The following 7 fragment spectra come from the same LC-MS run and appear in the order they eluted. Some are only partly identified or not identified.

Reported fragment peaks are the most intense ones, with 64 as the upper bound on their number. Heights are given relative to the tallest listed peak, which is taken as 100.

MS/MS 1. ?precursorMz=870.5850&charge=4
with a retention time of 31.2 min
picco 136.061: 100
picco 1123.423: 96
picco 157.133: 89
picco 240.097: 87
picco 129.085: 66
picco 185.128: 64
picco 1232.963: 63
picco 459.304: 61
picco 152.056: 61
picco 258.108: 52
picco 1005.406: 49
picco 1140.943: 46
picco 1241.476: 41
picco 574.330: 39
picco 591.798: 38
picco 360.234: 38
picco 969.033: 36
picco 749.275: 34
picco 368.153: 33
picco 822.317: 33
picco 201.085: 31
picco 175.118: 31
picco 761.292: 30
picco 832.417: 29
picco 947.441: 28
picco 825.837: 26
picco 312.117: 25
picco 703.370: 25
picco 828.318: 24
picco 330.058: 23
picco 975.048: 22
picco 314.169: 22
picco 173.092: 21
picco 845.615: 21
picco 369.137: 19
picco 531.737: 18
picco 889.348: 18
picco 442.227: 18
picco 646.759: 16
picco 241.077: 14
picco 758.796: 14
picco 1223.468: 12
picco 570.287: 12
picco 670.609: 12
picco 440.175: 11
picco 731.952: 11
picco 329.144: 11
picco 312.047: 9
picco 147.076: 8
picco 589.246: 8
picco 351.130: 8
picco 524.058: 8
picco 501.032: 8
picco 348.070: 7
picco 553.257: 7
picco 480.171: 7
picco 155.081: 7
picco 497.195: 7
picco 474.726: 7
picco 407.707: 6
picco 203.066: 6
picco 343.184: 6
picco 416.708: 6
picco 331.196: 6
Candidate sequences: {"ALEQQEAESDS[+79.9663]SDTEEKDDDDDDEEDVGKR": 0.50, "ALEQQEAESDSS[+79.9663]DTEEKDDDDDDEEDVGKR": 0.35, "ALEQQEAES[+79.9663]DSSDTEEKDDDDDDEEDVGKR": 0.10}
Same sequence; the site is what is uncertain.
Peak identities under the best match:
mz,ion
175.118,y1
360.234,y3
459.304,y4
574.330,y5
703.370,y6
832.417,y7
416.708,y7(2+)
947.441,y8
531.737,y9(2+)
589.246,y10(2+)
646.759,y11(2+)
825.837,y14(2+)
1005.406,y17(2+)
670.609,y17(3+)
185.128,b2
314.169,b3
442.227,b4
570.287,b5
343.184,y6-18(2+)
407.707,y7-18(2+)
1140.943,y20-98(2+)
553.257,b5-17
157.133,a2
329.144,QEA internal

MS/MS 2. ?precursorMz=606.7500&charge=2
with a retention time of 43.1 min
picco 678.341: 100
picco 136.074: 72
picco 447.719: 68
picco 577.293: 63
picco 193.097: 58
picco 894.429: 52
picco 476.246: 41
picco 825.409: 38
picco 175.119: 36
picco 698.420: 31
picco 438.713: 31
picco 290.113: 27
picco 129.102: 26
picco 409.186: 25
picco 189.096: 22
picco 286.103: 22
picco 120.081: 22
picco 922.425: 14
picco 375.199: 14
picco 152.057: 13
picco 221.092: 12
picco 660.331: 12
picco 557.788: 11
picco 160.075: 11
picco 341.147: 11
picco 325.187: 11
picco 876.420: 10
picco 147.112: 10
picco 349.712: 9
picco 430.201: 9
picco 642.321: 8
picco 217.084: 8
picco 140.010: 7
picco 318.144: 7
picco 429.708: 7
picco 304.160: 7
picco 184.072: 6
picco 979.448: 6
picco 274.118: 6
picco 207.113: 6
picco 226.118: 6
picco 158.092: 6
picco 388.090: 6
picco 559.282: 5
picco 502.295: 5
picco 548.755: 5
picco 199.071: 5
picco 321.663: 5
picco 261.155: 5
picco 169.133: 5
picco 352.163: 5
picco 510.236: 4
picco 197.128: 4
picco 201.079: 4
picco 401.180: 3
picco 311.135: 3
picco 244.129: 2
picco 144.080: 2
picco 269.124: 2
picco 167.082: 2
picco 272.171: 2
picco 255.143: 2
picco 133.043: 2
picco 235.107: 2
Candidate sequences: {"GYS[+79.9663]FTTTAER": 0.99}
Modified residues: phosphorylation on S3 | Elemental formula: C49H74N13O21P | Monoisotopic mass: 1211.4860 Da
Peak identities:
mz,ion
175.119,y1
304.160,y2
375.199,y3
476.246,y4
577.293,y5
678.341,y6
825.409,y7
221.092,b2
388.090,b3
158.092,y1-17
559.282,y5-18
660.331,y6-18
894.429,y8-98
447.719,y8-98(2+)
290.113,b3-98
193.097,a2
120.081,immonium F
136.074,immonium Y

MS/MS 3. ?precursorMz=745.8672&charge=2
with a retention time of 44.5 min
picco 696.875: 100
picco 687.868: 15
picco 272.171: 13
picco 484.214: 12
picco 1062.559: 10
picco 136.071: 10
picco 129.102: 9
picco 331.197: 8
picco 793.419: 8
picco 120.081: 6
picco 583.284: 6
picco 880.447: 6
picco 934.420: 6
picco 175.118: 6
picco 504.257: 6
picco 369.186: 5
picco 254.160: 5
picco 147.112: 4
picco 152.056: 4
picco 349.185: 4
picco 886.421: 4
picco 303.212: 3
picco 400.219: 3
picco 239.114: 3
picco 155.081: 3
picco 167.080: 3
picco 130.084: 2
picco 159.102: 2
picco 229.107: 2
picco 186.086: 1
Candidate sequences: {"RPDDVPLSLS[+79.9663]PSK": 0.98}
Modified residues: phosphorylation on S10 | Elemental formula: C61H104N17O24P | Monoisotopic mass: 1489.7178 Da
Peak identities:
mz,ion
147.112,y1
331.197,y3
504.257,y9(2+)
254.160,b2
369.186,b3
484.214,b4
583.284,b5
793.419,b7
880.447,b8
129.102,y1-18
130.084,y1-17
400.219,y4-98
1062.559,b10-98
696.875,prec-98(2+)

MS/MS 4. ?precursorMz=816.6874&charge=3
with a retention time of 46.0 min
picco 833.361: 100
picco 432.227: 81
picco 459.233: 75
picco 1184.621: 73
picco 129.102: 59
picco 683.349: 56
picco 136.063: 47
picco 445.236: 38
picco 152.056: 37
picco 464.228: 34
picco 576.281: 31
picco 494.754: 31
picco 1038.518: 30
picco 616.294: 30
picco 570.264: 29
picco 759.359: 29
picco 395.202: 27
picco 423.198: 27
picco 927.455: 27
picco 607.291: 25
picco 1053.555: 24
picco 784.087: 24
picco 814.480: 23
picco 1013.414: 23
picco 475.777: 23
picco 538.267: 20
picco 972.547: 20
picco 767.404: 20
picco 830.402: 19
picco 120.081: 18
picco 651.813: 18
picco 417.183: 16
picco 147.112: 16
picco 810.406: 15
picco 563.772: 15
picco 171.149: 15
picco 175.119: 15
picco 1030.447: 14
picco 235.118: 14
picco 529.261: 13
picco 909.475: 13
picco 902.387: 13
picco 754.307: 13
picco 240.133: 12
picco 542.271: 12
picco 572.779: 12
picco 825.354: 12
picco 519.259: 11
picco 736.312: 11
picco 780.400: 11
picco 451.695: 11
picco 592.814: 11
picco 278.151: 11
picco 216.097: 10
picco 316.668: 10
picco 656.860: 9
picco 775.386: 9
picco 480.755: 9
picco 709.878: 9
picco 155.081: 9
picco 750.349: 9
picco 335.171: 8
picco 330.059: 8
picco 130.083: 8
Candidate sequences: {"DGLHFLPHASS[+79.9663]SAQSPC[+57.0215]GSPGMK": 0.40, "DGLHFLPHAS[+79.9663]SSAQSPC[+57.0215]GSPGMK": 0.40, "DGLHFLPHASSSAQS[+79.9663]PC[+57.0215]GSPGMK": 0.10, "DGLHFLPHASSS[+79.9663]AQSPC[+57.0215]GSPGMK": 0.05}
Same sequence; the site is what is uncertain.
Peak identities under the best match:
mz,ion
147.112,y1
278.151,y2
335.171,y3
432.227,y4
519.259,y5
576.281,y6
736.312,y7
833.361,y8
417.183,y8(2+)
423.198,b4
570.264,b5
683.349,b6
780.400,b7
459.233,b8(2+)
494.754,b9(2+)
538.267,b10(2+)
129.102,y1-18
902.387,y9-18
451.695,y9-18(2+)
1030.447,y10-18
529.261,b10-18(2+)
572.779,b11-98(2+)
616.294,b12-98(2+)
651.813,b13-98(2+)
759.359,b15-98(2+)
395.202,a4
542.271,a5
155.081,PG internal
216.097,QS internal
235.118,PH internal
120.081,immonium F

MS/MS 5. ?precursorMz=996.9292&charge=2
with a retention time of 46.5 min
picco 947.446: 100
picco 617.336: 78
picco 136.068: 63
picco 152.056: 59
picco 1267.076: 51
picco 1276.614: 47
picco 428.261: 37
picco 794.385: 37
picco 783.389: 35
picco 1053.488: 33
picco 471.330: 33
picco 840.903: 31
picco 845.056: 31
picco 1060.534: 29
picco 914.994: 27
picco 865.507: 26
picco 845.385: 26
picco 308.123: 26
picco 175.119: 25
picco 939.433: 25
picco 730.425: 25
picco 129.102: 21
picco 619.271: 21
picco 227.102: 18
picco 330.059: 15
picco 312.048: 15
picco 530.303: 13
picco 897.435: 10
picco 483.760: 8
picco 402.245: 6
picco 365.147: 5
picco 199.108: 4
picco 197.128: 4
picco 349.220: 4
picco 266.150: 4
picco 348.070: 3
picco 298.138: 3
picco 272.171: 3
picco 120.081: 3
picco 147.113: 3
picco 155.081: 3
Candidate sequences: {"SGYIS[+79.9663]ESENSEISQQVR": 0.99}
Modified residues: phosphorylation on S5 | Elemental formula: C78H126N23O36P | Monoisotopic mass: 1991.8473 Da
Peak identities:
mz,ion
175.119,y1
402.245,y3
530.303,y4
617.336,y5
730.425,y6
1060.534,y9
1276.614,y11
308.123,b3
794.385,y14-98(2+)
619.271,b6-98

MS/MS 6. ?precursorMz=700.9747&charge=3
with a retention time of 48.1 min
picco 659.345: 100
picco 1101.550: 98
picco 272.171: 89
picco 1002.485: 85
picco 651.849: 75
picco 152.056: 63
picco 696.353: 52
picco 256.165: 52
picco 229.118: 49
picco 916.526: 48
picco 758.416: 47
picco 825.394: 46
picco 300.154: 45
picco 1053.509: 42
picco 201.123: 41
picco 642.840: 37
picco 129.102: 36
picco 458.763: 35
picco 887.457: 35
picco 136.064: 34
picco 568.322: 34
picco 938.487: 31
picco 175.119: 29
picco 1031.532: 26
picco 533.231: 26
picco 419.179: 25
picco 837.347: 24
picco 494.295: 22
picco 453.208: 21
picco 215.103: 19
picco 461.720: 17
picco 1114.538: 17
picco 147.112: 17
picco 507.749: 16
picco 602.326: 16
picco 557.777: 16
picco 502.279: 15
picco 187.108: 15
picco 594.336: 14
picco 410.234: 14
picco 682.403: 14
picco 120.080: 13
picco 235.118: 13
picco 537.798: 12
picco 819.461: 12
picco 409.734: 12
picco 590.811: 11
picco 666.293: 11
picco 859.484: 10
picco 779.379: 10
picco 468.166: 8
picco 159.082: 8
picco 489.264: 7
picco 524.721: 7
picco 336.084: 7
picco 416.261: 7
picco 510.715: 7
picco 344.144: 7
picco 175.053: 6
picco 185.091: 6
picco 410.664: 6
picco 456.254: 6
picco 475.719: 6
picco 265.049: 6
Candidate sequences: {"T[+79.9663]KSHDDGNIDLESDSFLK": 0.50, "TKS[+79.9663]HDDGNIDLESDSFLK": 0.40}
Same sequence; the site is what is uncertain.
Peak identities under the best match:
mz,ion
147.112,y1
494.295,y4
696.353,y6
825.394,y7
938.487,y8
1053.509,y9
468.166,b8(2+)
129.102,y1-18
837.347,b8-98
419.179,b8-98(2+)
475.719,b9-98(2+)
533.231,b10-98(2+)
120.080,immonium F

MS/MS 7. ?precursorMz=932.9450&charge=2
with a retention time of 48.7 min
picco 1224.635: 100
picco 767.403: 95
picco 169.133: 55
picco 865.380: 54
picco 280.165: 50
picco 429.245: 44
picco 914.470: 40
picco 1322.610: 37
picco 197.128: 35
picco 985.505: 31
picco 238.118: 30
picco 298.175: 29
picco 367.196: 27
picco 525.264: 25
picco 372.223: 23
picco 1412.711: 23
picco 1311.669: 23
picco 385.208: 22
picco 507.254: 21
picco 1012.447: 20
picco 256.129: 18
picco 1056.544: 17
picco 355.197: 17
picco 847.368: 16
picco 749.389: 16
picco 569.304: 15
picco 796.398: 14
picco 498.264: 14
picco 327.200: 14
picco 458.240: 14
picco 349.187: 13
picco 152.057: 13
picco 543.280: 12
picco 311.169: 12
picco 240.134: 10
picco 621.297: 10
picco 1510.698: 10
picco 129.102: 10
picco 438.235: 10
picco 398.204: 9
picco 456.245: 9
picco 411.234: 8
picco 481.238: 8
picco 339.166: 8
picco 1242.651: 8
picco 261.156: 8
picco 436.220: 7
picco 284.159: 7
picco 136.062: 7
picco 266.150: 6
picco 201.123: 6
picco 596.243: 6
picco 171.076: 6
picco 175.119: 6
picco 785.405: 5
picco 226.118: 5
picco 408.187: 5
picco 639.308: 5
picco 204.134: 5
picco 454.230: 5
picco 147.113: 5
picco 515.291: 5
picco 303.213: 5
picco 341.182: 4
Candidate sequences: {"ASPVTSPAAAFPTAS[+79.9663]PANK": 0.99}
Modified residues: phosphorylation on S15 | Elemental formula: C79H126N21O29P | Monoisotopic mass: 1863.8768 Da
Peak identities:
mz,ion
147.113,y1
261.156,y2
429.245,y4
596.243,y5
865.380,y8
1012.447,y9
1322.610,y13
1510.698,y15
256.129,b3
355.197,b4
456.245,b5
543.280,b6
129.102,y1-18
411.234,y4-18
498.264,y5-98
569.304,y6-98
767.403,y8-98
847.368,y8-18
914.470,y9-98
985.505,y10-98
1056.544,y11-98
1224.635,y13-98
1311.669,y14-98
1412.711,y15-98
238.118,b3-18
438.235,b5-18
525.264,b6-18
327.200,a4
169.133,PV-28 internal
197.128,PV internal
201.123,VT internal
240.134,PAA internal
266.150,SPV-18 internal
280.165,PVT-18 internal
284.159,SPV internal
298.175,PVT internal
311.169,PAAA internal
385.208,SPVT internal
458.240,PAAAF internal

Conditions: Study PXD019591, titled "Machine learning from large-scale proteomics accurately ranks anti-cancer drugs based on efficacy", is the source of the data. Sampled organism(s): Homo sapiens. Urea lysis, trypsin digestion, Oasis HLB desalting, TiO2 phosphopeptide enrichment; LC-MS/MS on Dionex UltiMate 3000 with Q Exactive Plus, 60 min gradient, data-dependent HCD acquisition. The sample: material: cancer cell line. Enzymatic digestion was performed using trypsin. Acquired on Q Exactive Plus.